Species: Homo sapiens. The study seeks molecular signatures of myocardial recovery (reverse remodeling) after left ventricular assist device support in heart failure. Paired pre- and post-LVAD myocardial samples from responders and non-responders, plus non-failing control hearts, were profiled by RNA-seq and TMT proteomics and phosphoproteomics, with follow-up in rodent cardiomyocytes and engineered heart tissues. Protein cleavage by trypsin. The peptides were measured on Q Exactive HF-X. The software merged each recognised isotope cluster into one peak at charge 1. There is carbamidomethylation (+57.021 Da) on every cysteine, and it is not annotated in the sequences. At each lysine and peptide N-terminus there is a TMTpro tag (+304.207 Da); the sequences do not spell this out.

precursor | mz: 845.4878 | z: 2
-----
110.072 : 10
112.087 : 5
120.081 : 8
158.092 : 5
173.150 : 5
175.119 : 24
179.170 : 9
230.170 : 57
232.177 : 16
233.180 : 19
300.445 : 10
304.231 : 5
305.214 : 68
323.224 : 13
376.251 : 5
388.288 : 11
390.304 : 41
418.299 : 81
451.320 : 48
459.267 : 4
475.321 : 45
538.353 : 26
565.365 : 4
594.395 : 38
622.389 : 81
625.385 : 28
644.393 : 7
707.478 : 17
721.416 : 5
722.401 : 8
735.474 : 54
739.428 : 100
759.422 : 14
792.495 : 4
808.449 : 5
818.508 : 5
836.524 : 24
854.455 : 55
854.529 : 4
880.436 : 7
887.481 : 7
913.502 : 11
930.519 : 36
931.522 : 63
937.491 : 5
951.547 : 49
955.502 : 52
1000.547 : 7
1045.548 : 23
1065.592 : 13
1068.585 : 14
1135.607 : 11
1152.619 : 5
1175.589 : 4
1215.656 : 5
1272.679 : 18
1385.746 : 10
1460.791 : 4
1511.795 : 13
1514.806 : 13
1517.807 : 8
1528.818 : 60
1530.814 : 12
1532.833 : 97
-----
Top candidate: LGFITN(+0.98)NSSK
Match probability: 99%
Modifications: deamidation on N6
Molecular formula: C63[13C]14H126N14[15N]4O23
Theoretical neutral mass: 1688.9594 Da
Mass error: +1.0 ppm
Protein match: Glycerol-3-phosphate phosphatase (PGP, A6NDG6)
Location: 63-72
Species: Homo sapiens
Measured neutral mass: 1688.961 Da
Residues the ladder does not order: none
Labelled peaks: y1 = 451.32, y2 = 538.35, y3 = 625.39, y4 = 739.43, y5 = 854.46, y6 = 955.50, y7 = 1068.59, y8 = 1215.66, y9 = 1272.68, b1 = 418.30, b2 = 475.32, b3 = 622.39, b4 = 735.47, b5 = 836.52, b6 = 951.55, b7 = 1065.59, b8 = 1152.62, y4-H2O = 721.42, y4-NH3 = 722.40, y6-H2O = 937.49, b5-H2O = 818.51, b8-NH3 = 1135.61, a1 = 390.30, a3 = 594.40, a4 = 707.48, imm(F) = 120.08, whole tag = 305.21